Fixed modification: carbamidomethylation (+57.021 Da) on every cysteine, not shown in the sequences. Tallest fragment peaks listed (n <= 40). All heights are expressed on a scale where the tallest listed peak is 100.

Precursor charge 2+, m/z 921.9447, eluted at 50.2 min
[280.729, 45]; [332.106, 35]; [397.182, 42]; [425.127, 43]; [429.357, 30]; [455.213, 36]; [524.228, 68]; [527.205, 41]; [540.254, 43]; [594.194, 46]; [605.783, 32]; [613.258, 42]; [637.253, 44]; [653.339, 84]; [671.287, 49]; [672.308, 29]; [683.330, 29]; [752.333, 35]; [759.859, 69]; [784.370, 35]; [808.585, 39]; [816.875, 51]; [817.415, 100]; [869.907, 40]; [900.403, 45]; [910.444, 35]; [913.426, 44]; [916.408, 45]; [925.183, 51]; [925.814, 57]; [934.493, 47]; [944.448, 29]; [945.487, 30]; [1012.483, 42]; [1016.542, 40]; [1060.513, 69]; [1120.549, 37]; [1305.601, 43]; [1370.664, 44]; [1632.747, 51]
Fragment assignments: 332.106 = internal-DES; 455.213 = b4; 524.228 = b5-H2O; 540.254 = y4; 653.339 = y5; 671.287 = b6; 784.370 = b7; 816.875 = y13^2+; 913.426 = prec-NH3^2+; 1370.664 = y11-H2O; 1632.747 = y13
Candidate peptides: {"PLDESEIDKYLYAMR": 0.85}
Modified residues: none; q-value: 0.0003; Observed mass: 1841.875 Da

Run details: Sample details: organism: Macaca fascicularis; material: sperm. Proteins were digested with trypsin. Which instrument? timsTOF Pro.